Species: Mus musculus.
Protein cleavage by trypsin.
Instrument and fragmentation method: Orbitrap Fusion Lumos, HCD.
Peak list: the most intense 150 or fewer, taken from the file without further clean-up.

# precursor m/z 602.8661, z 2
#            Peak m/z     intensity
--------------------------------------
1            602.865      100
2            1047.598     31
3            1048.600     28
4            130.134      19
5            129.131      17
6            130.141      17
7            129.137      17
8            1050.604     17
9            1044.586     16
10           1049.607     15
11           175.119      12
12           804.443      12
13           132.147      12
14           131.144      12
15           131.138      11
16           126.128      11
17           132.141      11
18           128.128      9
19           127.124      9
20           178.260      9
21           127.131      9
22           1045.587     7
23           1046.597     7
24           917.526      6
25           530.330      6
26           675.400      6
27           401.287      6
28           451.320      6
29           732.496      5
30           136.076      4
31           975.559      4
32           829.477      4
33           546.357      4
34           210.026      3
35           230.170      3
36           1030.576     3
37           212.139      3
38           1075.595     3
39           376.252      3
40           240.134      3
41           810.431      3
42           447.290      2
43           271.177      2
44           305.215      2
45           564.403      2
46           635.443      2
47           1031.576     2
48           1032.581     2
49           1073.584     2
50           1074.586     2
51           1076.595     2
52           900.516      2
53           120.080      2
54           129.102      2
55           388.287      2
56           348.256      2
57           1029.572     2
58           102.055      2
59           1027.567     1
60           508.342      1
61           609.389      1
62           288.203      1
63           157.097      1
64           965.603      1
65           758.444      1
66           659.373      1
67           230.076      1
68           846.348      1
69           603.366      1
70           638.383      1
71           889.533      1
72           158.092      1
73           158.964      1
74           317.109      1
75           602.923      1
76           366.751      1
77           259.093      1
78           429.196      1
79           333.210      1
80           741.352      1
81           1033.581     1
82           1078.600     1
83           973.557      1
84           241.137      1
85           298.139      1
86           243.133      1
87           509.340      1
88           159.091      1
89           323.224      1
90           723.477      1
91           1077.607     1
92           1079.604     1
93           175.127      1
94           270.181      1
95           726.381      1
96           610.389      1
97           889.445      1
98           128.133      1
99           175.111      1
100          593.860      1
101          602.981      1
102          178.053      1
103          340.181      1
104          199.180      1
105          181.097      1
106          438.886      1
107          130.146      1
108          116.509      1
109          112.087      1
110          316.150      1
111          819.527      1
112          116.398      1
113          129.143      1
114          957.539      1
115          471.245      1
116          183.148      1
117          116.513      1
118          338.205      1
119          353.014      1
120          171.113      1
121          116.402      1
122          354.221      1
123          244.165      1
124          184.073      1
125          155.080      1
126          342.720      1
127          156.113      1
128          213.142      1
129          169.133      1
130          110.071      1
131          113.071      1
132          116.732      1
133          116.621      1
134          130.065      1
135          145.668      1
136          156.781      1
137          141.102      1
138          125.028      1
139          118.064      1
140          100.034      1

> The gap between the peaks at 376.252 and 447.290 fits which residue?
The residue mass of alanine (A) is 71.037, which matches the gap of 71.038.

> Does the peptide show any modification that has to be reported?
Yes. The peptide carries the following: a TMTpro tag on the N-terminus.

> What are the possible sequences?
[+304.2071]-AAVEELLR
How sure: confident, 99%
Not ruled out: none found

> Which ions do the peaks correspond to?
- parent++, 602.865
- reporter ion, 130.134
- reporter ion, 129.131
- reporter ion, 130.141
- reporter ion, 129.137
- y1+, 175.119
- b5+, 804.443
- reporter ion, 132.147
- reporter ion, 131.144
- reporter ion, 131.138
- reporter ion, 126.128
- reporter ion, 132.141
- reporter ion, 128.128
- reporter ion, 127.124
- reporter ion, 127.131
- b6+, 917.526
- y4+, 530.330
- b4+, 675.400
- y3+, 401.287
- y7+, 829.477
- b3+, 546.357
- b1+, 376.252
- b2+, 447.290
- y2-NH3+, 271.177
- cleaved tag, 305.215
- a1+, 348.256
- imm E, 102.055
- y2+, 288.203
- y6+, 758.444
- y5+, 659.373
- parent++ isotope, 603.366
- a6+, 889.533
- y1-NH3+, 158.092
- internal AVEE, 429.196
- reporter ion, 128.133
- parent-H2O++, 593.860
- reporter ion, 130.146
- imm R-NH3, 112.087
- reporter ion, 129.143
- internal VEEL, 471.245

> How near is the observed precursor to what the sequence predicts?
Against the calculated m/z of 602.8647, the error is +2.4 ppm.